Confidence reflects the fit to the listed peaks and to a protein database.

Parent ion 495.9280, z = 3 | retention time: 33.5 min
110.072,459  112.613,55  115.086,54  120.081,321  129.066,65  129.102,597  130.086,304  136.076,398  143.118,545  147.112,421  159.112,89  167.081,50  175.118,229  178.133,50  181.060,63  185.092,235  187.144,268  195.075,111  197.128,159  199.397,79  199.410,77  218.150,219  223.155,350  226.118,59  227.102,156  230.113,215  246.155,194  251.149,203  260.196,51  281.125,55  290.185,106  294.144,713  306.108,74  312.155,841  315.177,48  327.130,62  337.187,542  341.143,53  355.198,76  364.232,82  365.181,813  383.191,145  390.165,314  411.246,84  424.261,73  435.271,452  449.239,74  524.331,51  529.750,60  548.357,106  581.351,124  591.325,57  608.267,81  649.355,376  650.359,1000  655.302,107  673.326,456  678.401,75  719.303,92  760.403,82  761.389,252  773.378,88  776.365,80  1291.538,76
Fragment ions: y1 +K at 147.11 | y2 +A at 218.15 | y5 +M(ox)QD at 608.27 | b2 +HI at 251.15 | b3 +I at 364.23 | b4 +A at 435.27 | b5 +L at 548.36 | y1-H2O at 129.10 | y1-NH3 at 130.09 | y6-NH3 at 719.30 | y7-CH4SO at 773.38 | a2 at 223.16 | imm H at 110.07
Sequences that fit:
  HIIALTTQM(ox)QDAK: almost certain, 99%
Mods: oxidation on M9
Theoretical neutral mass: 1484.7657 Da
Precursor error: -2.4 ppm
Bonds covered: 7 of 12
Neutral mass: 1484.762 Da
Order taken from the database: H1-I2, T6-Q8, M9-D11

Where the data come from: Organism(s): Schistosoma mansoni. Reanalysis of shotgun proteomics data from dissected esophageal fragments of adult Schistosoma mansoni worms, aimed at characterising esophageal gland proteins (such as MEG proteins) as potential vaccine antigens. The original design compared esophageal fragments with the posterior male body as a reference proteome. The sample: material: esophageal fragment of adult worm; time: adult, 45 days after mouse infection. Digested with trypsin. The spectra were recorded on Q Exactive HF.